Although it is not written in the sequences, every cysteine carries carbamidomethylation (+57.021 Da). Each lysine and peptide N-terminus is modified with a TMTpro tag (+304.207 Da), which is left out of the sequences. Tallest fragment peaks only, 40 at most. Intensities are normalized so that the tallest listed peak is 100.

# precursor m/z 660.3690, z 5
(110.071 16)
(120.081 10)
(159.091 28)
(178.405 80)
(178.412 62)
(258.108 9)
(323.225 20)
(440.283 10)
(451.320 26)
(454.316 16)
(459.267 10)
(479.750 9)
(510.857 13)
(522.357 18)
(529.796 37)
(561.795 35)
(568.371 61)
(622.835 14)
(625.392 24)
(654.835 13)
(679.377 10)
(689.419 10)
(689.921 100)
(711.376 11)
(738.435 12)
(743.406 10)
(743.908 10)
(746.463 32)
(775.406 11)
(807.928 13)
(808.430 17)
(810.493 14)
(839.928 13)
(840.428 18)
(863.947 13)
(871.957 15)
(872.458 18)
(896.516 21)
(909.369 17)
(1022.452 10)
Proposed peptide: AKVLDWGLQEQLWPHM[Oxidation]EALRPR (good)
Modified residues: oxidation on M16
Elemental formula: C138[13C]14H239N37[15N]4O38S
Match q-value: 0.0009
Taxon: Homo sapiens
Measured neutral mass: 3296.809 Da
Ion assignments: imm. H at 110.071; imm. W at 159.091; QE internal at 258.108; b3++ at 454.316; b4++ at 510.857; y9-CH4SO++ at 529.796; y9++ at 561.795; b5++ at 568.371; y10-CH4SO++ at 622.835; y10++ at 654.835; y11-CH4SO++ at 679.377; b7++ at 689.921; y11++ at 711.376; y12-CH4SO++ at 743.406; y12-CH4SO++ 13C at 743.908; b8++ at 746.463; y12++ at 775.406; y13-CH4SO++ at 807.928; y13-CH4SO++ 13C at 808.430; b9++ at 810.493; y13++ at 839.928; y13++ 13C at 840.428

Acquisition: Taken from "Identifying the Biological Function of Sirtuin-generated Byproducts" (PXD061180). The sample was taken from Homo sapiens. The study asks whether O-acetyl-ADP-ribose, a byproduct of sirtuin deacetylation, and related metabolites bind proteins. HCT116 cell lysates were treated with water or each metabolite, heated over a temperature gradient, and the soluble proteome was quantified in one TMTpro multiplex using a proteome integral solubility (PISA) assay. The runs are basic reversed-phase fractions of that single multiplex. Conditions of this sample: strain: HCT116; material: cell lysate; extract: soluble fraction after 48-58 °C heat gradient; multiplexed treatments: water control, O-acetyl-ADP-ribose, ADP-ribose, nicotinamide, NAD, AMP (1 mM each). Enzyme used for proteolysis: trypsin. Fragmentation: HCD; instrument: Orbitrap Fusion Lumos.